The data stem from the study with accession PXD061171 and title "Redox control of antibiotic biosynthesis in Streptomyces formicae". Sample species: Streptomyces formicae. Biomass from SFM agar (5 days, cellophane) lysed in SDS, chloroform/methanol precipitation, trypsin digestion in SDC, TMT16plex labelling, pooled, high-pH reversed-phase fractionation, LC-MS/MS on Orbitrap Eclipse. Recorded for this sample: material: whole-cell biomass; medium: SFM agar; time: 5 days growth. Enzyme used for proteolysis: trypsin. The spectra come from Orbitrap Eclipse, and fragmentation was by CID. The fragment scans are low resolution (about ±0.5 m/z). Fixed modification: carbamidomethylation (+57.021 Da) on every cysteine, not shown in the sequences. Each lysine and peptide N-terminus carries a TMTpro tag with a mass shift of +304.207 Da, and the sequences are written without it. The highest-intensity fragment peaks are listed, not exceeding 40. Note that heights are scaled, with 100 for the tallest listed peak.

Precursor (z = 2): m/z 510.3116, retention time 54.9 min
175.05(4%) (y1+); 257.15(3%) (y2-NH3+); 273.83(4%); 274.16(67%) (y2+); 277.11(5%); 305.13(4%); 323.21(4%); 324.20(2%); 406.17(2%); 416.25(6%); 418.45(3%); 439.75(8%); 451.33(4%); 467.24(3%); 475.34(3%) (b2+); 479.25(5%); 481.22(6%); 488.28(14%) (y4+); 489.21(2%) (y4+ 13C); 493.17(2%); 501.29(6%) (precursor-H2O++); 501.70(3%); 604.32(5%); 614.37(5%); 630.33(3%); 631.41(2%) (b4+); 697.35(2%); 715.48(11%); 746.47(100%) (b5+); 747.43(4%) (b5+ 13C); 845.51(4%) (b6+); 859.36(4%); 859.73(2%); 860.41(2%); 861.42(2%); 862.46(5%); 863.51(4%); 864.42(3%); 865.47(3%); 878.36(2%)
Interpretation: IGGVDVR - fairly high, 90% / AIAADVR - very low, 5%
Formula: C38[13C]7H79N11[15N]2O13
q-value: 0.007
Protein match: Putative ABC-transport protein (KY5_7328, A0A291QLF5)
Residues: 441-447
Protein's organism: Streptomyces formicae